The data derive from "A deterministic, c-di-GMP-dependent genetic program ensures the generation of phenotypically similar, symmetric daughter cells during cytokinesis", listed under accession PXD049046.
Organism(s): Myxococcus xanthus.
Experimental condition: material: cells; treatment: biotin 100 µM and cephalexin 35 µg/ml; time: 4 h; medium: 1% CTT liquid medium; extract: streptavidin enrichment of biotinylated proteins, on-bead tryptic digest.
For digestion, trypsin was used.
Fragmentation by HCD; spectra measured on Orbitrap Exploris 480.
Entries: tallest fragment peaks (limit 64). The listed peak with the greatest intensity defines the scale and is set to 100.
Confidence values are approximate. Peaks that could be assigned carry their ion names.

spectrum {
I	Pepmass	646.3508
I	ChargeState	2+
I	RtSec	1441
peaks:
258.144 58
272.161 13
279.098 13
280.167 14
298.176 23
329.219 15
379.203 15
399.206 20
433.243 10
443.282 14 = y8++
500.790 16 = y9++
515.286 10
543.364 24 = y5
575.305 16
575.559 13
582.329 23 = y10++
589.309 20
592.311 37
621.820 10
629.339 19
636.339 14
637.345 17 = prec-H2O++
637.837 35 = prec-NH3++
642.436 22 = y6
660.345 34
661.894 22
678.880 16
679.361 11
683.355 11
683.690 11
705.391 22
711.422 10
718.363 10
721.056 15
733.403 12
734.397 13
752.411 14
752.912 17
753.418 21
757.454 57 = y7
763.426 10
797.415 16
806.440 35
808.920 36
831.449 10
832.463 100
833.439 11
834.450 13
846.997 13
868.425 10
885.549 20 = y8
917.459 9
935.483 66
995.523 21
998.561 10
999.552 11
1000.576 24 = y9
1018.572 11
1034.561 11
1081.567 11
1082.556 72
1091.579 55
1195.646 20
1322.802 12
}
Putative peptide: GAYDKDVAALLR
Estimated confidence: 0.99
Monoisotopic mass: 1290.6932 Da; Error: -4.8 ppm; Share of listed intensity explained: 18%; Bonds covered: 6 of 11; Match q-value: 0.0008; Observed mass: 1290.687 Da